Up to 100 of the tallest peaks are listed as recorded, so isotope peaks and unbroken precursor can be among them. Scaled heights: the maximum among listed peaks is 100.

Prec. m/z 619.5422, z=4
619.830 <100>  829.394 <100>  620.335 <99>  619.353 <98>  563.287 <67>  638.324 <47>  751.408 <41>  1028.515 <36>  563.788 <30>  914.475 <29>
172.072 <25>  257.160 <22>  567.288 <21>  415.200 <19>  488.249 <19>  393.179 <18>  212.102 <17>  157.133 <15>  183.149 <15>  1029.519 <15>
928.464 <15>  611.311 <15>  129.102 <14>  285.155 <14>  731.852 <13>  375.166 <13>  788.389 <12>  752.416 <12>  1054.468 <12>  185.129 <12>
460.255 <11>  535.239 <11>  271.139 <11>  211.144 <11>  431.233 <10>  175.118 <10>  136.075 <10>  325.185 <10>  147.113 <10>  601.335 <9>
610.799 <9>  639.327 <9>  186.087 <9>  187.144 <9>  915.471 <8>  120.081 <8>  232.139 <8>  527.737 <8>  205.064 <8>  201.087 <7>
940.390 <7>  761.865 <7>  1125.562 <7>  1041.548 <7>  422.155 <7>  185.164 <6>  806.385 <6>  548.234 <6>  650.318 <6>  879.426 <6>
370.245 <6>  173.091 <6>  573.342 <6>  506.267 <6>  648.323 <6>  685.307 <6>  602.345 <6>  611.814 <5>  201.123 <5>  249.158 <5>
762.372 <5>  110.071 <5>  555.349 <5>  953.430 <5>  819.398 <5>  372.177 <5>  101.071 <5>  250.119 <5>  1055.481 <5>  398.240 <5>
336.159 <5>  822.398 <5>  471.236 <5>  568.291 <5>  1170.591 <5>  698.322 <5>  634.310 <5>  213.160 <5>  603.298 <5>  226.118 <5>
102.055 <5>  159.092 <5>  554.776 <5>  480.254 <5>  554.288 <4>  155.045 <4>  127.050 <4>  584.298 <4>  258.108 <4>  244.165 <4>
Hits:
#1 GNVLGMM(ox)PHPENLIEAAHGGSDGR [tentative]
#2 GNVLGM(ox)MPHPENLIEAAHGGSDGR [tentative]
Peak identities, taking the likeliest candidate:
  175.12 y1+
  232.14 y2+
  548.23 y6+
  685.31 y7+
  761.87 y15++
  172.07 b2+
  271.14 b3+
  953.43 b9+
  155.05 b2-NH3+
  102.06 imm. E
  110.07 imm. H
  762.37 y15++ isotope
Another precursor seems to contribute: LPNYLASTGFR (2+), giving b2+ 211.14, b3+ 325.19, y4+ 480.25, b4+ 488.25, y5+ 567.29, b5+ 601.34, y6+ 638.32, y7+ 751.41, y8+ 914.48, y9+ 1028.52, y10+ 1125.56

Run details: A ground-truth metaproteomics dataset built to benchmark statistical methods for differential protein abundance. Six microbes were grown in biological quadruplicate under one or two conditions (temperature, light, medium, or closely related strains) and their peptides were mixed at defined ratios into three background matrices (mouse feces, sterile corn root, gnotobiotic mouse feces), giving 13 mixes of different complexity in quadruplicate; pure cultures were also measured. Protein cleavage by trypsin. Instrument and fragmentation method: Orbitrap Exploris 480, HCD.